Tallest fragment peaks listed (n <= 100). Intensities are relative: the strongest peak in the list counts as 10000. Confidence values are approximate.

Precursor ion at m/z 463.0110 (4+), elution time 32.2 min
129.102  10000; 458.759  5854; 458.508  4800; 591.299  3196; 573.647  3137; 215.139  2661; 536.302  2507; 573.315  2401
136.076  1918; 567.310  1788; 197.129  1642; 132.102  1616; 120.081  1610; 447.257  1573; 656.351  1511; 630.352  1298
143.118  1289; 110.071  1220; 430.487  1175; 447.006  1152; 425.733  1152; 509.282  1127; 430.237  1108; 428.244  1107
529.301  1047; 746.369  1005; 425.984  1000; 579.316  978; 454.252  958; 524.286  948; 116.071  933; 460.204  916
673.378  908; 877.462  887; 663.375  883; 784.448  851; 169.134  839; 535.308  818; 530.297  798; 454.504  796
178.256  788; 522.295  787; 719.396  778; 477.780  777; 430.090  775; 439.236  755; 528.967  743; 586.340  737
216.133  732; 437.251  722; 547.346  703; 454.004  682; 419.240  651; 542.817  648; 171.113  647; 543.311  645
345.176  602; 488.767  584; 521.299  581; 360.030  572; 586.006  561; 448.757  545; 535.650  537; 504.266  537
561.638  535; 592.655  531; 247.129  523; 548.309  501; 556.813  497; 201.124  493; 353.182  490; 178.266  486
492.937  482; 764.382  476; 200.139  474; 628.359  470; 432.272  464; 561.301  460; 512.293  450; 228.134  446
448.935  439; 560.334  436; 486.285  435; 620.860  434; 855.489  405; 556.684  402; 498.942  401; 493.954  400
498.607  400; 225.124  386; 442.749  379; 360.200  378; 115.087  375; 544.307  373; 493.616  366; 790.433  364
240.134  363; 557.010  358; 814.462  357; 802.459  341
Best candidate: ELQRFKAVSAKSKEDL [0.99]
PTMs: none | Bonds covered: 11 of 15 | Taxon: Homo sapiens
Fragment annotation:
120.081: Imm-F
132.102: y1
143.118: int. AV-CO
171.113: int. AV
200.139: int. KA
215.139: a2
216.133: int. KS
225.124: b2-H2O
247.129: y2
345.176: int. SKE
353.182: b3-H2O
360.200: y6++
428.244: b7-H2O++
432.272: int. RFK
437.251: b7++
439.236: y8++
458.508: parent-H2O++++
458.759: parent-NH3++++
460.204: int. SKED
477.780: b8-H2O++
488.767: y9++
493.616: y13+++
493.954: y13+++ M+1
504.266: y4
509.282: b4-H2O
521.299: b9-H2O++
524.286: y10++
530.297: b9++
536.302: y14+++
556.813: b10-H2O++
560.334: int. QRFK
573.315: b15+++
573.647: b15+++ M+1
591.299: y5
620.860: b11-H2O++
656.351: b5-H2O
673.378: b12++
719.396: y6
784.448: b6-H2O
790.433: y7
802.459: b6
855.489: b7-H2O
877.462: y8

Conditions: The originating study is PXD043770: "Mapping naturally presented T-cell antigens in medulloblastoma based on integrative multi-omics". The sample is from Homo sapiens. Conditions of this sample: material: brain tumor tissue; clinical group: medulloblastoma; extract: HLA class II immunoprecipitation (Tü39 and L243). Digestion enzyme: none used. Instrument used: Orbitrap Fusion Lumos. Fragmentation used: HCD.